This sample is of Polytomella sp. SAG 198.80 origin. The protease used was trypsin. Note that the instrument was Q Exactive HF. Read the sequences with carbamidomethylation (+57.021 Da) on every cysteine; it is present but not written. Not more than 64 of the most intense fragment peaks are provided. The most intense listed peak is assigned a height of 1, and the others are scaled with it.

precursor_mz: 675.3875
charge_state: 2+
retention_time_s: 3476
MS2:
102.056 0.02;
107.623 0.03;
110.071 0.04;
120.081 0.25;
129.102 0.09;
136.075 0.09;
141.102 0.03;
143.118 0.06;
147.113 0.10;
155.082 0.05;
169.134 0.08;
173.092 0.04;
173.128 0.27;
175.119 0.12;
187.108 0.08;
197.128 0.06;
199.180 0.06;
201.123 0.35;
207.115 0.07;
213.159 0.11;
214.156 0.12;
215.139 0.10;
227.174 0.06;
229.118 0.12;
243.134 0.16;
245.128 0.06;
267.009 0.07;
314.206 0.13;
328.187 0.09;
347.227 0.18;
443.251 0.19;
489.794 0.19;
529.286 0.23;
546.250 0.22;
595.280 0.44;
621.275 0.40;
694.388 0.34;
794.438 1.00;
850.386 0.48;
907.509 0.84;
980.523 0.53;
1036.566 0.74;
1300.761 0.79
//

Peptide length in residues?
Residue count: 12.

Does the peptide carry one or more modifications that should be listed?
Modifications to report: none.

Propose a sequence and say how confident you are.
  SLLELFNSVSLK - 0.99

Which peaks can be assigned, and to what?
102.056: immonium E, 120.081: immonium F, 129.102: y_1-18, 147.113: y_1, 173.128: a_2, 187.108: int SV, 199.180: int LL-28, 201.123: b_2, 215.139: int LE-28, 227.174: int LL, 243.134: int LE, 314.206: b_3, 347.227: y_3, 443.251: b_4, 794.438: y_7, 907.509: y_8, 1036.566: y_9

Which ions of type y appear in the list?
y1, y3, y7, y8 and y9.